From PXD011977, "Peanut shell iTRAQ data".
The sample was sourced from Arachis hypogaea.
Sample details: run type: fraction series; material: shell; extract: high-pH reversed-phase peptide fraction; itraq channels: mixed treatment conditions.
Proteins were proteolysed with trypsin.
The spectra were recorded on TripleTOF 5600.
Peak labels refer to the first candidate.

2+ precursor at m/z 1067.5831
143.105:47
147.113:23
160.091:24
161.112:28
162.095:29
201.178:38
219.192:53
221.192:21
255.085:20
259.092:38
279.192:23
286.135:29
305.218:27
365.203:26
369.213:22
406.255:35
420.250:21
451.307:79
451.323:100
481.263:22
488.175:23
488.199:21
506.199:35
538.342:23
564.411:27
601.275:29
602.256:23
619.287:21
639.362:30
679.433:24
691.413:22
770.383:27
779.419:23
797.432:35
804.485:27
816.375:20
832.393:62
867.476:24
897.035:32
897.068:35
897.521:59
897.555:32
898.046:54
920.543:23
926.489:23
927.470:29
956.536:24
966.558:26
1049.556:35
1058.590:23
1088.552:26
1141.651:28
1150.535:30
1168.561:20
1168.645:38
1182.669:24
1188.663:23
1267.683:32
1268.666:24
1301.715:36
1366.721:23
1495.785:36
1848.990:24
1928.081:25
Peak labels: 451.323 = y1 +K[+304.2054]; 867.476 = y5; 966.558 = y6 +V; 406.255 = b1 +[+304.2054]-T; 797.432 = b4 +LYN[+0.9840]; 926.489 = b5 +E; 1267.683 = b8 +LEV; 1366.721 = b9 +V; 1495.785 = b10 +E; 779.419 = b4-H2O; 1058.590 = precursor-H2O 2+
Plausible peptides:
1) [+304.2054]-TLYN[+0.9840]ELEVVEGMK[+304.2054]: 95%
Modifications: an iTRAQ 8-plex tag on the N-terminus, deamidation on N4 and an iTRAQ 8-plex tag on K13
Error: +1.3 ppm
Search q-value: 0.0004
Residues whose order the peaks leave open: L2-N4, L6-E7, G11-M12